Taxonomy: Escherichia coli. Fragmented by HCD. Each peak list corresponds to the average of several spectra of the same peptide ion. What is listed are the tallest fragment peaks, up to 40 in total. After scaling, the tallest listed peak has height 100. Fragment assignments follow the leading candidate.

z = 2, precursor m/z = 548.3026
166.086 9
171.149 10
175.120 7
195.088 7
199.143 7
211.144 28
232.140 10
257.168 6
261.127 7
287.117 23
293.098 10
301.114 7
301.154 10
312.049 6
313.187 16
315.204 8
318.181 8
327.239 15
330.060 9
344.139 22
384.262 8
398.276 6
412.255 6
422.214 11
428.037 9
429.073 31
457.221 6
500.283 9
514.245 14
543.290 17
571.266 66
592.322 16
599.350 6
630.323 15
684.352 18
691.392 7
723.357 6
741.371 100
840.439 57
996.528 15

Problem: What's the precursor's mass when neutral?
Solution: The calculation (m/z − 1.00728) × 2 returns 1094.591 Da.

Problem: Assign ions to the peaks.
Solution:
171.149: VV-CO internal
195.088: GH internal
199.143: VV internal
287.117: y2
313.187: GVVG internal
344.139: y3
384.262: a5
412.255: b5
457.221: y4
514.245: y5
571.266: y6
684.352: y7
741.371: y8
840.439: y9
996.528: y11

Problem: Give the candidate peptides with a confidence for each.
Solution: {"VGVVGIGGLGHM": "high, 99%"}

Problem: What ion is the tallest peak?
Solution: m/z 741.371 is assigned as y8, that is, the last 8 residues (GIGGLGHM), charge 1+.

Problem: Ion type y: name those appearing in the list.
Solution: y2, y3, y4, y5, y6, y7, y8, y9 and y11.